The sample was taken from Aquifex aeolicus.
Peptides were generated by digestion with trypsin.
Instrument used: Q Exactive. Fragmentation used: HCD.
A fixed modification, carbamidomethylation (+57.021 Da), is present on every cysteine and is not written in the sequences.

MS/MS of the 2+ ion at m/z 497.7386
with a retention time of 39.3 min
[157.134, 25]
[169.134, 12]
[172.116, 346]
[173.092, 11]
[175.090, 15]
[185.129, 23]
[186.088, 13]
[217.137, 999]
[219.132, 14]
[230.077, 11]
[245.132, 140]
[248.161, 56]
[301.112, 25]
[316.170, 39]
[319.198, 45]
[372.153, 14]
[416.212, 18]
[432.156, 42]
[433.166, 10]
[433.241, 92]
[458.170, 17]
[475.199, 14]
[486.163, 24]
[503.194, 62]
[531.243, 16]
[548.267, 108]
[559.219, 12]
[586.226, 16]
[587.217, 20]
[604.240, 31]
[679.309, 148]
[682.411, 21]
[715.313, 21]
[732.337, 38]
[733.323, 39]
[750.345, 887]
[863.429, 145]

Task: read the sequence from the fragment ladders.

The precursor's neutral mass is 993.463 Da, given m/z 497.7386 and charge 2+.

y series read C-terminus first; origin at water plus a proton (19.018):
y2 248.161: +229.143 = possibly K + T (order not shown)
y3 319.198: +71.037 = A
y4 433.241: +114.043 = N
y5 548.267: +115.026 = D
y6 679.309: +131.042 = M
y7 750.345: +71.036 = A
y8 863.429: +113.084 = L/I
From the last y ion to the whole peptide (MH+): 131.04 = M

b ladder as read from the N-terminus, with a proton (1.007) as the base:
b2 245.132: +244.125 = possibly F + P, or L/I + M (order not shown)
b3 316.170: +71.038 = A

What the steps support is MLAMDNA<229.143>; they leave the rest open. I and L are not distinguished.

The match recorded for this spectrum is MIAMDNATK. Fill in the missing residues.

Gap 229.143 -> TK (229.143)
The whole peptide comes to 993.462 Da, against 993.463 measured.

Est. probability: 0.99
Identified fragments: y_2 = 248.161 | y_3 = 319.198 | y_4 = 433.241 | y_5 = 548.267 | y_6 = 679.309 | y_7 = 750.345 | y_8 = 863.429 | b_2 = 245.132 | b_3 = 316.170 | y_4-NH3 = 416.212 | y_5-NH3 = 531.243 | y_7-H2O = 732.337 | y_7-NH3 = 733.323 | a_2 = 217.137 | int IA-CO = 157.134 | int AT = 173.092 | int IA = 185.129 | int NA = 186.088 | int DN = 230.077 | int DNA = 301.112 | int AMDN = 432.156